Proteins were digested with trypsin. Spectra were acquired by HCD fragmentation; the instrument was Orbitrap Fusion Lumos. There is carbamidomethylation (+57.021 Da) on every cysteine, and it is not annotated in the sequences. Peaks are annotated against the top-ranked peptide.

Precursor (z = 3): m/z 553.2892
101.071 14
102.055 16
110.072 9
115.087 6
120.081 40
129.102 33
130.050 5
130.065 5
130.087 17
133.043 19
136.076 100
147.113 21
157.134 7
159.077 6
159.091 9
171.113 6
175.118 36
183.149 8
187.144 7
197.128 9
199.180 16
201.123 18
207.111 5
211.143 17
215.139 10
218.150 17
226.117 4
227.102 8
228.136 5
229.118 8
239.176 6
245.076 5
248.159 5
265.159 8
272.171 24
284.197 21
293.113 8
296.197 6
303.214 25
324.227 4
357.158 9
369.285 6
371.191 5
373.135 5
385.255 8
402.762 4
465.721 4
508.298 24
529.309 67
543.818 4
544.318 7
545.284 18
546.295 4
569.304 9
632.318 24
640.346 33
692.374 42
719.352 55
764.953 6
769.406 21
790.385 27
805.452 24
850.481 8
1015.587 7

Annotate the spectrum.
y6 719.352; y1 175.118; y7 790.385; y2 272.171; y5 632.318; b3 284.197; b7 769.406; imm. C(cam) 133.043; y4 545.284; imm. E 102.055; imm. Q 101.071; y3 385.255; b2 171.113; int(IQE) 371.191; int(QED) 373.135

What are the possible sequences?
1) LGLIQEDVASSCIPR - 99%
Further peaks fit a co-eluting peptide: CPVVLAPLLYPEKR/3 at m/z 552.32, with y2 303.214; b3 357.158; y4 529.309; b6 640.346; y5 692.374; y6 805.452; b8 850.481; y8 1015.587